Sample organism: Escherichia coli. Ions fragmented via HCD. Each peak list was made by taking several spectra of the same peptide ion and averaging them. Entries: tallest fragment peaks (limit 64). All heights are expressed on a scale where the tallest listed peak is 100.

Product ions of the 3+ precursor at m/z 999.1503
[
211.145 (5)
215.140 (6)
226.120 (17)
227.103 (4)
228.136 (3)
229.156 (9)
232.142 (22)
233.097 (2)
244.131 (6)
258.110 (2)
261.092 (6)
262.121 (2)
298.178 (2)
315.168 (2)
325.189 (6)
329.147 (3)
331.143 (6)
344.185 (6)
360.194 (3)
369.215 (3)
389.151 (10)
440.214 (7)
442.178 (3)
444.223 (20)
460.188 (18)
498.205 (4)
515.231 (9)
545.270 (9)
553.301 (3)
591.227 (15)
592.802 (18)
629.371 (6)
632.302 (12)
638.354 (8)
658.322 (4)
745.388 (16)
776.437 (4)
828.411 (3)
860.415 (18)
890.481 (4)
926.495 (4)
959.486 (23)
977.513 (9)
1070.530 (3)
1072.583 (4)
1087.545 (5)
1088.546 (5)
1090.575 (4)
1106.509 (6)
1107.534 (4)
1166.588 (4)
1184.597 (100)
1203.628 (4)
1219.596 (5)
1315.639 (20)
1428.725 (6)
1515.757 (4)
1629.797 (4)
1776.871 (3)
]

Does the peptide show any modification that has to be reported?
Modifications to report: none.

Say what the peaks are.
y11 = 1184.597 | y9 = 959.486 | y2 = 232.142 | y12 = 1315.639 | y4 = 444.223 | y11(2+) = 592.802 | b4 = 460.188 | y8 = 860.415 | internal-PQ = 226.120 | y7 = 745.388 | b5 = 591.227 | y6 = 632.302 | b3 = 389.151 | y5 = 545.270 | internal-PQVD = 440.214 | internal-PQV = 325.189 | internal-QAM = 331.143 | b2 = 261.092 | internal-PLSAFL = 629.371 | y13 = 1428.725 | b10 = 1106.509 | y10 isotope = 1088.546 | b11 = 1219.596 | y10 = 1087.545 | internal-PL = 211.145 | y15 = 1629.797 | y14 = 1515.757 | y12(2+) = 658.322 | y11-18 = 1166.588 | y16 = 1776.871 | internal-PQVDL = 553.301 | internal-EQA = 329.147 | internal-PLSA = 369.215 | b4-18 = 442.178 | internal-QV = 228.136 | internal-EQ = 258.110 | internal-PLS = 298.178 | internal-FN = 262.121 | internal-NSL = 315.168 | a2 = 233.097

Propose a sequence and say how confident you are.
MEQAMPLSAFLFNSLMPQVDLSTPDGR (almost certain, 99%)

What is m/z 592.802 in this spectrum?
Assignment for m/z 592.802: y11(2+), i.e. the last 11 residues (PQVDLSTPDGR), charge 2+.

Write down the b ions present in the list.
b2, b3, b4, b5, b10 and b11.

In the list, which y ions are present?
y2, y4, y5, y6, y7, y8, y9, y10, y11, y12, y13, y14, y15 and y16.

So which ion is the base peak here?
m/z 1184.597 is y11: the last 11 residues (PQVDLSTPDGR), charge 1+.